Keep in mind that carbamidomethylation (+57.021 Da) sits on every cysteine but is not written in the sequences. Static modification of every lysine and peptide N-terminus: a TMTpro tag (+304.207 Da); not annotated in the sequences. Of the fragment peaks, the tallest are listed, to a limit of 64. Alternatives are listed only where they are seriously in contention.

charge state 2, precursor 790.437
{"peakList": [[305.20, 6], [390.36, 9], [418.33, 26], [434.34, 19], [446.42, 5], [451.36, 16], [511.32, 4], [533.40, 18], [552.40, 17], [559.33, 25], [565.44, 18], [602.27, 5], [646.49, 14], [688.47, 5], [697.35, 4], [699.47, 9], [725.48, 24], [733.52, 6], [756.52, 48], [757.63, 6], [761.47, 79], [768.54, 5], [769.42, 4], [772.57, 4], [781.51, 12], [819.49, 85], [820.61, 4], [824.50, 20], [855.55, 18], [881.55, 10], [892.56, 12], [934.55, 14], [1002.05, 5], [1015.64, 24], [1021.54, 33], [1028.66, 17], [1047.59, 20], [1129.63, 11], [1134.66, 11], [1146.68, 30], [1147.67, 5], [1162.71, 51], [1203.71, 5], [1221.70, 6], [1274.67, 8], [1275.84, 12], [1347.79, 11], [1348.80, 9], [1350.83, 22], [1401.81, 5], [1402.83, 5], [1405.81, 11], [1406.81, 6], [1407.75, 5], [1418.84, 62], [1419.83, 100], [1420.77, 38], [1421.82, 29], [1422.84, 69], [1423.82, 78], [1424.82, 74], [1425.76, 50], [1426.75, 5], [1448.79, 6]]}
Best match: EVIDMELSALR - high, 99%
Molecular formula: C62[13C]7H119N15[15N]2O22S; Monoisotopic mass: 1578.8612 Da; Intensity explained: 32%; From protein: E3 ubiquitin-protein ligase RNF213 (RNF213, Q63HN8); Species: Homo sapiens; Precursor neutral mass: 1578.859 Da; Order taken from the database: A9-L10
Peak labels:
434.34 → b1
446.42 → y4
533.40 → b2
559.33 → y5
646.49 → b3
688.47 → y6
733.52 → a4
761.47 → b4
781.51 → precursor-H2O^2
819.49 → y7
820.61 → y7 M+1
892.56 → b5
934.55 → y8
1021.54 → b6
1047.59 → y9
1129.63 → y10-NH3
1134.66 → b7
1146.68 → y10
1147.67 → y10 M+1
1203.71 → b8-H2O
1221.70 → b8
1274.67 → b9-H2O
1405.81 → b10
1406.81 → b10 M+1

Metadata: Sampled organism(s): Homo sapiens. HEK293T lysate mixed with EGTA, CaCl2, MgCl2 or both, heated 42-62 °C, soluble fraction collected; reduced, alkylated, SP3 cleanup, LysC/trypsin digestion, TMTpro labelling, fractionation; Orbitrap Eclipse LC-MS/MS. Sample conditions: strain: HEK293T; material: cell lysate, soluble fraction after heating; treatment: thermal gradient 42-62 °C (PISA); fraction: 2. The digesting enzyme was trypsin. Instrument used: Orbitrap Eclipse. Fragmentation used: CID. MS2 resolution: low (0.5 m/z tolerance).